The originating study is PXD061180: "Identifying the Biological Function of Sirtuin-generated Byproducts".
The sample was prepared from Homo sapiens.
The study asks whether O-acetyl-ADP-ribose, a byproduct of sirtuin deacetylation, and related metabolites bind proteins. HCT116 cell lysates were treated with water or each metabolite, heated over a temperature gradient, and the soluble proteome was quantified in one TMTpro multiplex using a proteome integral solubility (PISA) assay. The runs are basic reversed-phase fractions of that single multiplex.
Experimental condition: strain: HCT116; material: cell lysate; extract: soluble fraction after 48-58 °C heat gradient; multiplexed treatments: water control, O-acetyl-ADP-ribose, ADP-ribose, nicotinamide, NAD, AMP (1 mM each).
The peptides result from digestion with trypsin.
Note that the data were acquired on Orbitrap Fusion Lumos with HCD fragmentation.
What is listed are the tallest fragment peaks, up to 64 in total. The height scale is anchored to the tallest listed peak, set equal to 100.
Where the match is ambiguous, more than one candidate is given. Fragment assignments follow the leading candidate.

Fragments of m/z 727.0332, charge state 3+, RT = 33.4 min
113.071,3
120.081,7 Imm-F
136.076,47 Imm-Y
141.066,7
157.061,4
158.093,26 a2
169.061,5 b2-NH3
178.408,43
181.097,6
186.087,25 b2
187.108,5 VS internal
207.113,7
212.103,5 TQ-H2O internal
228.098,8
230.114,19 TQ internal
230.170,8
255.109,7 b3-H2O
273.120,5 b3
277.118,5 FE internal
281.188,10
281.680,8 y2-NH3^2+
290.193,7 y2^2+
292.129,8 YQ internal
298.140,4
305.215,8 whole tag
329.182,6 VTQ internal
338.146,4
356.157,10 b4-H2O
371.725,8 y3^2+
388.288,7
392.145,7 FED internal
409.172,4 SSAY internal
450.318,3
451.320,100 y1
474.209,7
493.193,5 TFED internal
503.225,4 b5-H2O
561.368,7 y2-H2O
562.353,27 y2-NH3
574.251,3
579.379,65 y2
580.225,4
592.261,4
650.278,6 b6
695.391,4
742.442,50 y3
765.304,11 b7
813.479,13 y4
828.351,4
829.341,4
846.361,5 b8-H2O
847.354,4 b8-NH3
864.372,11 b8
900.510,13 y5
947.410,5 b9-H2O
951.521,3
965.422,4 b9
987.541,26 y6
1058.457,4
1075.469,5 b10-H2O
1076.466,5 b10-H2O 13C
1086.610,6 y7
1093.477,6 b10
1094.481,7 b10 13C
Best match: NASTFEDVTQVSSAYQK(+304.21)
Probability correct: 99%
Mods: a TMTpro tag on K17; Elemental formula: C88[13C]7H148N22[15N]2O34; Precursor error: +0.6 ppm; Share of listed intensity explained: 80%; Bonds covered: 13 of 16; Organism: Homo sapiens; Neutral mass: 2178.078 Da; Order not fixed by the main ion series: N1-A2, T4-E6